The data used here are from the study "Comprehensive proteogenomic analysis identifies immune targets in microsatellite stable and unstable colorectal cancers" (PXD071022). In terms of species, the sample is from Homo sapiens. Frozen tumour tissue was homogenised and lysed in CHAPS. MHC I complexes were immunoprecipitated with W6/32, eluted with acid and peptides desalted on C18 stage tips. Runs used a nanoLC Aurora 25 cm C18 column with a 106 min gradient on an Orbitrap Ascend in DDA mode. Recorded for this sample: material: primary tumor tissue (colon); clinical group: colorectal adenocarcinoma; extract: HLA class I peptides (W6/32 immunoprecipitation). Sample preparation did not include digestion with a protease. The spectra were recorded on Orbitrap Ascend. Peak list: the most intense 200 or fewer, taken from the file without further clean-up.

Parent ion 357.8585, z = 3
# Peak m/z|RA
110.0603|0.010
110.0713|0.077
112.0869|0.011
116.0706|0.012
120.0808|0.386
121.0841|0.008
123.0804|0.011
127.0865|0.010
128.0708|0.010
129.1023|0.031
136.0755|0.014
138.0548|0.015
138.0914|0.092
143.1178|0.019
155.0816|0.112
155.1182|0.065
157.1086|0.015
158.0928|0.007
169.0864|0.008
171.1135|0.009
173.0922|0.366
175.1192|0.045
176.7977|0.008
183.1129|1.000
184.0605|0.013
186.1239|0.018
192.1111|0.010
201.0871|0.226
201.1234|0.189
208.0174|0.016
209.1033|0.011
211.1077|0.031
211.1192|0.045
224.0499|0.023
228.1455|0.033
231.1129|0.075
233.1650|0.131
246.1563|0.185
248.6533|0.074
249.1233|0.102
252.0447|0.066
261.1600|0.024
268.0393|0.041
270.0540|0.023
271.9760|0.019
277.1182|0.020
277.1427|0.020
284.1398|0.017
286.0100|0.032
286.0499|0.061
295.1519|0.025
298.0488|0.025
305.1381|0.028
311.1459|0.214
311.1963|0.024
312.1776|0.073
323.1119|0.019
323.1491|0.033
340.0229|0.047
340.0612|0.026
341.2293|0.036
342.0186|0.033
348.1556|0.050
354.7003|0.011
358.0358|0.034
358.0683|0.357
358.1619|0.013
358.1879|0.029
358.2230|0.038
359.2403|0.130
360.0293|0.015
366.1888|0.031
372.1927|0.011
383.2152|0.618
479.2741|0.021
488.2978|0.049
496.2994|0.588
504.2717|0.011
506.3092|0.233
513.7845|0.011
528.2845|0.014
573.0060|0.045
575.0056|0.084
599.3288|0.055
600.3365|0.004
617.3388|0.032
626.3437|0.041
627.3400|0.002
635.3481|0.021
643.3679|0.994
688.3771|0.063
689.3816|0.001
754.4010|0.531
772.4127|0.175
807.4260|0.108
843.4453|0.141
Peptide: EVAEFLARH
Confidence in the match: 99%
Mods: none
Elemental formula: C48H74N14O14
Calculated mass: 1070.5509 Da
Matched intensity: 57%
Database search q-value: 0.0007
Residues whose order the peaks leave open: E1-V2, R8-H9
Peak assignments:
| m/z | ion |
|---|---|
| 643.3679 | y5 |
| 383.2152 | y3 |
| 496.2994 | y4 |
| 754.4010 | y6-H2O |
| 120.0808 | immonium F |
| 173.0922 | int AE-CO |
| 201.0871 | int AE |
| 201.1234 | a2 |
| 772.4127 | y6 |
| 843.4453 | y7 |
| 233.1650 | int FL-CO |
| 249.1233 | int EF-CO |
| 110.0713 | immonium H |
| 248.6533 | y4++ |
| 312.1776 | y2 |
| 348.1556 | int AEF |
| 488.2978 | int FLAR |
| 626.3437 | y5-NH3 |
| 341.2293 | int LAR |
| 228.1455 | int AR |
| 366.1888 | y3-NH3 |
| 211.1077 | b2-H2O |
| 295.1519 | y2-NH3 |
| 261.1600 | int FL |
| 479.2741 | y4-NH3 |
| 277.1182 | int EF |
| 143.1178 | int VA-CO |
| 112.0869 | immonium R-NH3 |
| 192.1111 | y3++ |
| 171.1135 | int VA |
| 121.0841 | immonium F M+1 |